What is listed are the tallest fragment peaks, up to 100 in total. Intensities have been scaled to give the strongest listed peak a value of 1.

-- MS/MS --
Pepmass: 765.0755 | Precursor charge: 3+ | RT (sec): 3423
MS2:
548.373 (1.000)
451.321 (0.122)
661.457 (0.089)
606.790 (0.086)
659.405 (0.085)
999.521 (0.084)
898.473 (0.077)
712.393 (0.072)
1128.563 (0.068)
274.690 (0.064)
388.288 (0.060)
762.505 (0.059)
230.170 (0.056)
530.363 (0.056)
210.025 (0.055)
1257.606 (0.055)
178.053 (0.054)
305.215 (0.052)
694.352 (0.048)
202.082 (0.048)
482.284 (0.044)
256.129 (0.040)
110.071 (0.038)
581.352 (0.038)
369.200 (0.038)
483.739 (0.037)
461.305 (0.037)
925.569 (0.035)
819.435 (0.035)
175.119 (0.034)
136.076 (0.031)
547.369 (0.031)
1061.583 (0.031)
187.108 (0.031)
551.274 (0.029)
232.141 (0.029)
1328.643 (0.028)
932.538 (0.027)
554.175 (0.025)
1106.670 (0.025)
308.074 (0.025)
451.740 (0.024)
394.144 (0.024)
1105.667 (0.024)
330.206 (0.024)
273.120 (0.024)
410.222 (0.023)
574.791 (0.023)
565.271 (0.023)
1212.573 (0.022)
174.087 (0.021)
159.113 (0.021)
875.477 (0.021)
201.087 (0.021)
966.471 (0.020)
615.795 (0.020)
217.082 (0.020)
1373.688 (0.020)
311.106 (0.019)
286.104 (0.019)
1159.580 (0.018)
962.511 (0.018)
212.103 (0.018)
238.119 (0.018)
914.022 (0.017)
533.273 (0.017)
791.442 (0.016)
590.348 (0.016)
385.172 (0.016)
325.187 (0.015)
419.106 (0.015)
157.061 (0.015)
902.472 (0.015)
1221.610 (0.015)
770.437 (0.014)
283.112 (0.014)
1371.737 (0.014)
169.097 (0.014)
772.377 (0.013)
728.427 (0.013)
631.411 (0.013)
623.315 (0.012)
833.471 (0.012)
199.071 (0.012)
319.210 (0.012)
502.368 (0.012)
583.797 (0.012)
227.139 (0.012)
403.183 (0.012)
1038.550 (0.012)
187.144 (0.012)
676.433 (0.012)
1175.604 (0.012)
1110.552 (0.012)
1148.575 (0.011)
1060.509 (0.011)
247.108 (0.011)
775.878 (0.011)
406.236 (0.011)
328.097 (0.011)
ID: VSSEPK(tmtpro)EC(cam)M(ox)YTIPK(tmtpro) (99%)
Mods: a TMTpro tag on K6, carbamidomethylation on C8, oxidation on M9 and a TMTpro tag on K14
Theoretical neutral mass: 2292.1991 Da
Precursor mass error: +2.4 ppm
Share of listed intensity explained: 49%
Cleavages seen: 10 of 13
From protein: Titin (Ttn, A2ASS6)
Protein's organism: Mus musculus
Precursor neutral mass: 2292.205 Da
Stretches of unproven order: V1-S2, S3-E4, P5-K6
Fragment ions: {"136.076": "imm Y", "159.113": "a2", "169.097": "b2-H2O", "187.108": "b2", "199.071": "int SE-H2O", "217.082": "int SE", "256.129": "b3-H2O", "274.690": "y2++", "283.112": "int M(ox)Y-CO", "305.215": "tag ion", "308.074": "int C(cam)M(ox)", "311.106": "int M(ox)Y", "385.172": "b4-H2O", "403.183": "b4", "451.321": "y1", "530.363": "y2-H2O", "548.373": "y2", "659.405": "int EPK(tmtpro)", "661.457": "y3", "762.505": "y4", "819.435": "int PK(tmtpro)EC(cam)", "925.569": "y5", "932.538": "b6", "966.471": "int PK(tmtpro)EC(cam)M(ox)", "1061.583": "b7", "1221.610": "b8"}

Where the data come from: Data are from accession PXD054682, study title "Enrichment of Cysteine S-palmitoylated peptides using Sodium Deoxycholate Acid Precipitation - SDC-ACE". The study covers Acyrthosiphon pisum and Mus musculus. The sample: material: tissue membrane protein fraction (pooled TMT mix of six tissues); tmt channels: kidney, heart, brain, liver, brown adipose tissue, white adipose tissue (2 replicates each), tissue mixture; extract: SDC-ACE enriched de-palmitoylated peptides; method: TMTpro labelling, high pH RP fractionation, Orbitrap Exploris 480, HCD; fraction: high pH fraction 05. Enzyme used for proteolysis: trypsin. Ions fragmented via HCD.